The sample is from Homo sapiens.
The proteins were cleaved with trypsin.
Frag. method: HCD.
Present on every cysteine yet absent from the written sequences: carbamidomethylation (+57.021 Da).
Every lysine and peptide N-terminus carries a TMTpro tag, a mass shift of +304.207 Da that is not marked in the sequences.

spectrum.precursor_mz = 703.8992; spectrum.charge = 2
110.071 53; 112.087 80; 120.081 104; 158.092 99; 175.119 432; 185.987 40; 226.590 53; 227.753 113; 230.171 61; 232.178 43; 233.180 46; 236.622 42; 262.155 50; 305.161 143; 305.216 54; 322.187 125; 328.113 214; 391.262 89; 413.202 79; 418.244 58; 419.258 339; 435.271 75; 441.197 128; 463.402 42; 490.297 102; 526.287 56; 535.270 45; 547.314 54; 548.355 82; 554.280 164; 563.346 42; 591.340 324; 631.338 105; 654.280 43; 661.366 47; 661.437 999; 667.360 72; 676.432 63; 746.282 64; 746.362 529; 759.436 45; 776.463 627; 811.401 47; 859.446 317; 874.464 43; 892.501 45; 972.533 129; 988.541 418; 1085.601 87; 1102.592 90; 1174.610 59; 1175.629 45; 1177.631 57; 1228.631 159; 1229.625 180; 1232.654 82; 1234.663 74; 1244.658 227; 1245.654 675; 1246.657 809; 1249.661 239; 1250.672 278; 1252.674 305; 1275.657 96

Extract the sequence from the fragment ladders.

Converting the precursor at m/z 703.8992 (2+) to neutral mass gives 1405.784 Da.

Take water plus a proton (19.018) as the start and read the y series from the C-terminus:
y1 175.119: +156.101 = R
y2 322.187: +147.068 = F
y3 435.271: +113.084 = L/I
y4 548.355: +113.084 = L/I
y5 661.437: +113.082 = L/I
y6 776.463: +115.026 = D
y8 988.541: +212.078 = maybe D + P; order not shown
Step from the last y ion to MH+: 418.25 = N with the terminal +304.21

b ladder (N-terminus first), start = proton (1.007):
b1 419.258: +418.251 = N with the terminal +304.21
b3 631.338: +212.080 = maybe D + P; order not shown
b4 746.362: +115.024 = D
b5 859.446: +113.084 = L/I
b6 972.533: +113.087 = L/I
b7 1085.601: +113.068 = L/I
Between the last b ion and the whole peptide (MH+ - H2O): 303.18 = maybe F + R; order not shown

Sequence with mass gaps: N(212.080 Da)DLLLFR. Each L may be isoleucine.

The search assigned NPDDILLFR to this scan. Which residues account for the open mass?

The gap of 212.080 is PD, calculated 212.080.
Whole peptide: calculated 1405.789 Da, measured 1405.784.

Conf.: 99%
Fragment ions:
| m/z | ion |
|---|---|
| 661.437 | y5 |
| 776.463 | y6 |
| 746.362 | b4 |
| 175.119 | y1 |
| 988.541 | y8 |
| 419.258 | b1 |
| 859.446 | b5 |
| 328.113 | int(PDD) |
| 554.280 | int(PDDIL) |
| 305.161 | y2-NH3 |
| 972.533 | b6 |
| 441.197 | int(PDDI) |
| 322.187 | y2 |
| 631.338 | b3 |
| 120.081 | imm F |
| 158.092 | y1-NH3 |
| 391.262 | a1 |
| 1085.601 | b7 |
| 548.355 | y4 |
| 112.087 | imm R-NH3 |
| 435.271 | y3 |
| 667.360 | int(PDDILL) |
| 418.244 | y3-NH3 |
| 305.216 | cleaved tag |
| 759.436 | y6-NH3 |
| 874.464 | y7-NH3 |